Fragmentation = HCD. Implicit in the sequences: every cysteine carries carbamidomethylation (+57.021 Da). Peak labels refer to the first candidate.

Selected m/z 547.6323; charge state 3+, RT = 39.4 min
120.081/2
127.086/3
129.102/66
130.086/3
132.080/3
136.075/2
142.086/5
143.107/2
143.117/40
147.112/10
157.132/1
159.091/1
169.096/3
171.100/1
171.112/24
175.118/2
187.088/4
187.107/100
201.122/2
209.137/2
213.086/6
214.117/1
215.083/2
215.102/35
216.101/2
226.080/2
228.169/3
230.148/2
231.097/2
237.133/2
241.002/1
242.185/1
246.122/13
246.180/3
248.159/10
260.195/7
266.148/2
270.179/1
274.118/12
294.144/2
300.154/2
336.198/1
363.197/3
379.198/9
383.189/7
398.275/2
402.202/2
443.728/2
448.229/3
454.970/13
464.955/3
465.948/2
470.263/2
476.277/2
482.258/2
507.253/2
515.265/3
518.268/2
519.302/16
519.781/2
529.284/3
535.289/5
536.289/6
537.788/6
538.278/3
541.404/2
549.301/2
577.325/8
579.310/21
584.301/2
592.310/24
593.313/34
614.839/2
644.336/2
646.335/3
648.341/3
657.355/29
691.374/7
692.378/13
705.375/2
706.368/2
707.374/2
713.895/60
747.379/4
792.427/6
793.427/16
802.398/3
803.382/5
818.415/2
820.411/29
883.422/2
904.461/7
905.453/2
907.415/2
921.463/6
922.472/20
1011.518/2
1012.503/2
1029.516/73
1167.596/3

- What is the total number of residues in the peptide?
  The peptide is 15 residues long.

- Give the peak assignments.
  147.11 = y1 +K, 260.20 = y2 +L, 646.34 = y5 +QEE, 747.38 = y6 +T, 818.42 = y7 +A, 1029.52 = y9 +PN, 515.27 = y9^2, 579.31 = y10^2 +K, 657.36 = y12^2 +GV, 713.90 = y13^2 +L, 215.10 = b2 +DV, 129.10 = y1-18, 130.09 = y1-17, 242.19 = y2-18, 1011.52 = y9-18, 1012.50 = y9-17, 648.34 = y12-18^2, 705.38 = y13-17^2, 187.11 = a2, 143.12 = int. LG-28, 171.11 = int. LG, 228.17 = int. VK, 270.18 = int. VLG, 398.28 = int. LGVK

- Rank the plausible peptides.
  - DVLGVKPNATQEELK, 0.99

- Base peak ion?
  For m/z 187.107, the assignment is a2: the first 2 residues (DV), charge 1+, minus CO.

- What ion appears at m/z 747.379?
  The identity of the m/z 747.379 peak is y6: the last 6 residues (TQEELK), charge 1+.

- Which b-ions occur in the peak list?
  b2.

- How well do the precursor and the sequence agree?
  m/z (calc) = 547.6333; error = -1.8 ppm.